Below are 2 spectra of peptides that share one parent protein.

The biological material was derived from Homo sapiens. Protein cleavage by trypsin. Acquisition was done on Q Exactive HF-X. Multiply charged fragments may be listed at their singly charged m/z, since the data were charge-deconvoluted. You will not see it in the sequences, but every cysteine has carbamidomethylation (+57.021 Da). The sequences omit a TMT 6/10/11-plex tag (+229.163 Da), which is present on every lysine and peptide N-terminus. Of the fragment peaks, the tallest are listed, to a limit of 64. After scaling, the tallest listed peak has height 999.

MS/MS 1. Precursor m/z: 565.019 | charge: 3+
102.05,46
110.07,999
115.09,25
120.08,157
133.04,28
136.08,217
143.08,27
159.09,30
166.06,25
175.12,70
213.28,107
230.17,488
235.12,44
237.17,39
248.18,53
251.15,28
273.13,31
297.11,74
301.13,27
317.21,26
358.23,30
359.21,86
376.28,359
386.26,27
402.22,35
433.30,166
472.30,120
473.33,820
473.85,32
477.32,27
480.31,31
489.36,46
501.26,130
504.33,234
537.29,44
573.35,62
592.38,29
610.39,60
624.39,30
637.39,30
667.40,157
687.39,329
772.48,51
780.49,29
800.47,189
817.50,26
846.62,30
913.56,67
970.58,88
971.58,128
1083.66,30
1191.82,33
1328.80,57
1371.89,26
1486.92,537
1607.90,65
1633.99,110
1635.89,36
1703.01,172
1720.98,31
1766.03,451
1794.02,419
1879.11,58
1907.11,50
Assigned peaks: 102.05 is imm. E | 110.07 is imm. H | 230.17 is whole tag | 235.12 is int HP | 237.17 is y2++ | 251.15 is int LH | 359.21 is b1 | 376.28 is y1 | 472.30 is b2 | 473.33 is y2 | 573.35 is b3 | 592.38 is y3-H2O | 610.39 is y3 | 687.39 is b4 | 772.48 is a5 | 780.49 is y5 | 800.47 is b5 | 913.56 is b6 | 970.58 is b7 | 1083.66 is b8
Top hit: ELTNLLGLHPK, 0.99

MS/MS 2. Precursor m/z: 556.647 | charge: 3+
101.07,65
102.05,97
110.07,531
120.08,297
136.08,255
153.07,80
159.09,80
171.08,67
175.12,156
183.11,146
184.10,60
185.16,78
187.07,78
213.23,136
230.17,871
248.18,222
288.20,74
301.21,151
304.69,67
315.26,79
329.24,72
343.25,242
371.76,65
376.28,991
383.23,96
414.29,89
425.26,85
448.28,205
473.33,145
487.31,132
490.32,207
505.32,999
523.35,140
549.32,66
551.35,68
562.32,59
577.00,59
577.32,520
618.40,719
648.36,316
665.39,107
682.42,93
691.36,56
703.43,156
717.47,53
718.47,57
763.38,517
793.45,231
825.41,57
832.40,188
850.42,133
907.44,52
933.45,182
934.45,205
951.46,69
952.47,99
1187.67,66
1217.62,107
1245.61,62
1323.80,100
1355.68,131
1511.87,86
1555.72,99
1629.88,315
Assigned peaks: 102.05 is imm. E | 120.08 is imm. F | 187.07 is int AD | 230.17 is whole tag | 301.21 is b1 | 376.28 is y1 | 448.28 is b2 | 487.31 is y2-H2O | 505.32 is y2 | 549.32 is a3 | 577.32 is b3 | 618.40 is y3 | 648.36 is b4 | 717.47 is y4 | 763.38 is b5 | 832.40 is b6-H2O | 850.42 is b6 | 933.45 is b7-H2O | 934.45 is b7-H2O isotope | 951.46 is b7
Top hit: AFEADSTVIEK, 0.99

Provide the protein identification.
Utrophin (UTRN, P46939).